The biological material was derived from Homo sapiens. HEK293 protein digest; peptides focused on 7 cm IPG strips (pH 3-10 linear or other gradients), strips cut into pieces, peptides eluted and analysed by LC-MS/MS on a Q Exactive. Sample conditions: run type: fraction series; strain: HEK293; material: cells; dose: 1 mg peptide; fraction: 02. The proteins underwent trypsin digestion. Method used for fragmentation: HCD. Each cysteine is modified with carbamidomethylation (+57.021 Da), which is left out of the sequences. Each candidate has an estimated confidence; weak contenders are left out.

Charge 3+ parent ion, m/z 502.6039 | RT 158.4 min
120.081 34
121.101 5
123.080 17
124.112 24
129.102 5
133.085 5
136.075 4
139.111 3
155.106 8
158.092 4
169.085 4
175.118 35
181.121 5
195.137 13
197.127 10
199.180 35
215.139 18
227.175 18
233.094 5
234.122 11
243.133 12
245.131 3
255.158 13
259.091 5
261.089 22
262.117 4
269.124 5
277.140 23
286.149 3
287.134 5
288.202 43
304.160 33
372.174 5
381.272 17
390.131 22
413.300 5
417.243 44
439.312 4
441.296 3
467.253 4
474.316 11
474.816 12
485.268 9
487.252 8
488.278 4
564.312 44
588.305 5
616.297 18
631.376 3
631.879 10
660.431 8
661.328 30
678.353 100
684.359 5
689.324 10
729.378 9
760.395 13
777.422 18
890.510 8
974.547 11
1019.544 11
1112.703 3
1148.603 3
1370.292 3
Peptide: LLMEELVNFIER 99%
PTMs: none; Intensity explained: 65%; Source protein: Integrator complex subunit 9 (INTS9, Q9NV88); Organism: Homo sapiens; Order taken from the database: none
Fragment assignments: imm(F) 120.081 | y1-NH3 158.092 | y1 175.118 | a2 199.180 | int(EL-CO) 215.139 | b2 227.175 | int(ME-CO) 233.094 | int(NF-CO) 234.122 | int(EL) 243.133 | int(LM) 245.131 | int(EE) 259.091 | int(ME) 261.089 | int(NF) 262.117 | y2-H2O 286.149 | y2-NH3 287.134 | y2 304.160 | int(EEL) 372.174 | int(MEE) 390.131 | y3 417.243 | b4 487.252 | y4 564.312 | a5 588.305 | b5 616.297 | y5-NH3 661.328 | y5 678.353 | b6 729.378 | y6-NH3 760.395 | y6 777.422 | y7 890.510 | y8 1019.544 | y9 1148.603